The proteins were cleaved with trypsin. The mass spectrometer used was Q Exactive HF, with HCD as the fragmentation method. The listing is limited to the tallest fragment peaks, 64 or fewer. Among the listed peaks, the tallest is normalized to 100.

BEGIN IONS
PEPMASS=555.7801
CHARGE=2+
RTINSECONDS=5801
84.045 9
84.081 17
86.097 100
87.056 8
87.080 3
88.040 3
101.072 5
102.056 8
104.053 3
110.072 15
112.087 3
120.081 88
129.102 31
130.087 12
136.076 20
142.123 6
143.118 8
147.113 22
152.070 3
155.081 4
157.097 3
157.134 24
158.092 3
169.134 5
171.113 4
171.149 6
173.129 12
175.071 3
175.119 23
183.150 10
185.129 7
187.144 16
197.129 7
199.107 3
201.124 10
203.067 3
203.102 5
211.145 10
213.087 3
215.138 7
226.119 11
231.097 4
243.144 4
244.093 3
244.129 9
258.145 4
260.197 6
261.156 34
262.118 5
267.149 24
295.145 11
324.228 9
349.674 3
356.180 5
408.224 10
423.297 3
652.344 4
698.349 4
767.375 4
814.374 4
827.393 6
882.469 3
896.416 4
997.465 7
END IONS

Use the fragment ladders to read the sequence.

Given a precursor m/z of 555.7801 and a charge of 2+, the neutral mass equals 1109.546 Da.

Start at 19.018 (water plus a proton) and follow the y series from the C-terminus:
y1 147.113: +128.095 = K
y2 260.197: +113.084 = L/I
y ion 652.344: +392.147 = residues left unassigned
y ion 767.375: +115.031 = D
y ion 896.416: +129.041 = E
y ion 997.465: +101.049 = T
Last y ion to whole peptide (MH+): 113.09 = L/I

Together the steps give LTED[392.147 Da]LK, with each open stretch written as its mass. L stands for leucine or isoleucine, which have the same mass.

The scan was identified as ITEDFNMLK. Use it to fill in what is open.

392.147 = FNM (calculated 392.152)
Whole peptide: calculated 1109.543 Da, measured 1109.546.

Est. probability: 0.99
Ions assigned: y1 (147.11), y2 (260.20), y5 (652.34), y6 (767.38), y7 (896.42), y8 (997.47), b2 (215.14), y1-H2O (129.10), y1-NH3 (130.09), b2-H2O (197.13), a2 (187.14), imm E-H2O (84.05), imm K-NH3 (84.08), imm L/I (86.10), imm N (87.06), imm D (88.04), imm E (102.06), imm M (104.05), imm F (120.08)